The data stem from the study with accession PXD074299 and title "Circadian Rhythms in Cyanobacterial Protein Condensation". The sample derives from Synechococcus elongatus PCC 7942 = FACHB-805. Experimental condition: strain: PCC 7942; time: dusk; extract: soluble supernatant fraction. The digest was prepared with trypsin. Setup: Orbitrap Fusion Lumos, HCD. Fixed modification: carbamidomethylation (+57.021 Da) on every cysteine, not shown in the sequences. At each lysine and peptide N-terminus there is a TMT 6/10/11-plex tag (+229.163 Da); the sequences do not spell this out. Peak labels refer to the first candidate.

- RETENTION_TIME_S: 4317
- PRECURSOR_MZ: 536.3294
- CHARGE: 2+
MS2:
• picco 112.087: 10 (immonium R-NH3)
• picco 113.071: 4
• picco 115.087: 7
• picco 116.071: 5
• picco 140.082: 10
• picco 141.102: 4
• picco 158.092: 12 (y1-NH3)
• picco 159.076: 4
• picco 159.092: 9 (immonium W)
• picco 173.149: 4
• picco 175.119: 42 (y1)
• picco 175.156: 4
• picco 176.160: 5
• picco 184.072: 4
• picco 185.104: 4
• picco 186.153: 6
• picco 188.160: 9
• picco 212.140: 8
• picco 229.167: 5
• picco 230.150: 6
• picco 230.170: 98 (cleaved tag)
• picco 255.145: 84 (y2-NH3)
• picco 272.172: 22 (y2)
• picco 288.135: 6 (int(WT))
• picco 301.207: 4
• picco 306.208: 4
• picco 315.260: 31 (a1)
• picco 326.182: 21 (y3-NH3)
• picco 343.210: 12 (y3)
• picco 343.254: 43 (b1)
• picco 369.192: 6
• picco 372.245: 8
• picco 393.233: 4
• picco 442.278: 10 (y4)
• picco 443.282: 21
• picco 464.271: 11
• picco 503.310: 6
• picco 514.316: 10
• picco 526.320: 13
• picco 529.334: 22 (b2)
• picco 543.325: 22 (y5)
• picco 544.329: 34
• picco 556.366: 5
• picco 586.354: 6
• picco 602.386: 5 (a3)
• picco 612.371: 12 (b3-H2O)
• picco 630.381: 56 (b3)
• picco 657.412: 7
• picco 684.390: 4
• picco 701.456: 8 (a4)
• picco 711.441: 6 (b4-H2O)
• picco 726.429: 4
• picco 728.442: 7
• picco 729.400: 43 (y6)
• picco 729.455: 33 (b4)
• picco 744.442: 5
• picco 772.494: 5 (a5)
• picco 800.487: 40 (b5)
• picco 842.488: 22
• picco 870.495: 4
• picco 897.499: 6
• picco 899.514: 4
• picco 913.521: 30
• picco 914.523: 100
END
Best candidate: LWTVAPR 0.99
Molecular formula: C48[13C]4H83N12[15N]O11
Precursor error: +0.3 ppm
Protein: Beta-carotene 15,15'-dioxygenase (Synpcc7942_0196, Q31RU1)
Position in protein: 414-420
Protein's organism: Synechococcus elongatus
Observed mass: 1070.644 Da
Stretches of unproven order: none